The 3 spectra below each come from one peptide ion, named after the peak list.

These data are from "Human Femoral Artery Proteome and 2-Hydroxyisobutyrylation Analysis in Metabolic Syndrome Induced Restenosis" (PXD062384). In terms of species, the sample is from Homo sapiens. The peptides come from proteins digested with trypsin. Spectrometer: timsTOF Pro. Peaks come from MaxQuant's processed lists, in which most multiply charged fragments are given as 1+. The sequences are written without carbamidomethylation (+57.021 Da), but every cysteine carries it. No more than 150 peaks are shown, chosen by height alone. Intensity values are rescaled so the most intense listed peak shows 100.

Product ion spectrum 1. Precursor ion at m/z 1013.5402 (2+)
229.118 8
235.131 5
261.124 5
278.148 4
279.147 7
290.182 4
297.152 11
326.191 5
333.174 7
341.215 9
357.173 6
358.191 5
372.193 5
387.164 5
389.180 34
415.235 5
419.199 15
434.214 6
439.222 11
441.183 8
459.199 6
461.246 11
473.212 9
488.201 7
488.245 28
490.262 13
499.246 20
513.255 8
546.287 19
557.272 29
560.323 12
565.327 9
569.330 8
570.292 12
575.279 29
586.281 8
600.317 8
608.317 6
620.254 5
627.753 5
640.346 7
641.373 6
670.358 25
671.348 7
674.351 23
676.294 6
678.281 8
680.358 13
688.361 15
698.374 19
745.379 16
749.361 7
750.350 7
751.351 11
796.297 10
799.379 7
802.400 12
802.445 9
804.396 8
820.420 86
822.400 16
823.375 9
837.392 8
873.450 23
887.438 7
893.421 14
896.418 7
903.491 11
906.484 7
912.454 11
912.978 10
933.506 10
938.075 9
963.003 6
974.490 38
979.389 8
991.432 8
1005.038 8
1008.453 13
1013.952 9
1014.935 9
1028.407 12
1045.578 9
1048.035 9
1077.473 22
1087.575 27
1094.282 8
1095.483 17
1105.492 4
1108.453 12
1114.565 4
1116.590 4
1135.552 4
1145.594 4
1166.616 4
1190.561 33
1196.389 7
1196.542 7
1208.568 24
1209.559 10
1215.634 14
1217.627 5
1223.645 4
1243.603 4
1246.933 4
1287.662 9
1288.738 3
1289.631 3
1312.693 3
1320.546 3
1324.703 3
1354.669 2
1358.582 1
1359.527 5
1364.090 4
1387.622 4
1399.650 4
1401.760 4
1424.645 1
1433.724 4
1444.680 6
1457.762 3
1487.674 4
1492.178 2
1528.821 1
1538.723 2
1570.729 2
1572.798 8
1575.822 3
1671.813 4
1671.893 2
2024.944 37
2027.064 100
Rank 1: IIGAVDQ(+0.98)IQLTQAQLEER (prob. 0.99)
Fragment annotation:
mz,ion
546.287,y4
674.351,y5
745.379,y6
873.450,y7
974.490,y8
1087.575,y9
1215.634,y10
608.317,y10^2+
1457.762,y12
1572.798,y13
569.330,b6
698.374,b7
680.358,b7-18
1005.038,precursor-17^2+

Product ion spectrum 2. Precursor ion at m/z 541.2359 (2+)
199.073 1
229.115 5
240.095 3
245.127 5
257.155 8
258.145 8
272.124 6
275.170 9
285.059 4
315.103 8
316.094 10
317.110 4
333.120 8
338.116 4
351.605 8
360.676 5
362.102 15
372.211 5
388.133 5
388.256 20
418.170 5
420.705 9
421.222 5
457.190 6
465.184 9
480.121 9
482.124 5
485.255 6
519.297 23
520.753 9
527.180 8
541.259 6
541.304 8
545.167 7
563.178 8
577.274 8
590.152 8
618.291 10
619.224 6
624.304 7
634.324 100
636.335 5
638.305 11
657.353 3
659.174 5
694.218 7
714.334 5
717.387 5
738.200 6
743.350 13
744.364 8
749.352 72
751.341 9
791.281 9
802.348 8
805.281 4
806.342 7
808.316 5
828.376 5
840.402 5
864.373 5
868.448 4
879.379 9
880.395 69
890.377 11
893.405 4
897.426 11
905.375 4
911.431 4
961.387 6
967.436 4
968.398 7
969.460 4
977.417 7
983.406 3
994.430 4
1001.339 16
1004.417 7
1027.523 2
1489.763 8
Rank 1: SNMDDMLQK (prob. 0.99)
Fragment annotation:
mz,ion
275.170,y2
388.256,y3
519.297,y4
634.324,y5
749.352,y6
880.395,y7
994.430,y8
333.120,b3
563.178,b5
694.218,b6
258.145,y2-17
977.417,y8-17
316.094,b3-17
545.167,b5-18
362.102,internal MDD

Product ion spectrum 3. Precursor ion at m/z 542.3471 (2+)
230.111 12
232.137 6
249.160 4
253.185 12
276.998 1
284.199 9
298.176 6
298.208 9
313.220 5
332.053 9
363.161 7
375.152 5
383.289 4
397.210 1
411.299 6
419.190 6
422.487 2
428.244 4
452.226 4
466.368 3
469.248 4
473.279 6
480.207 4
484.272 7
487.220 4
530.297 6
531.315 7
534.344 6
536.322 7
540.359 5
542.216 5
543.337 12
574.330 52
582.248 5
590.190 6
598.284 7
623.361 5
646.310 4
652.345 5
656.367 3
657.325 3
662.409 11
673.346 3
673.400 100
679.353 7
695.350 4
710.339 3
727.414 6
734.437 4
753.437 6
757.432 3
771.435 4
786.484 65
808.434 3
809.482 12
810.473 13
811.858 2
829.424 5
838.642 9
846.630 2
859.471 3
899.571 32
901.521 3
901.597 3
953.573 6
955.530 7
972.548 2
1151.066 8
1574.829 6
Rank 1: ALLLVTQLGR (prob. 0.99)
Fragment annotation:
mz,ion
232.137,y2
473.279,y4
574.330,y5
673.400,y6
786.484,y7
899.571,y8
298.208,b3
411.299,b4
656.367,y6-17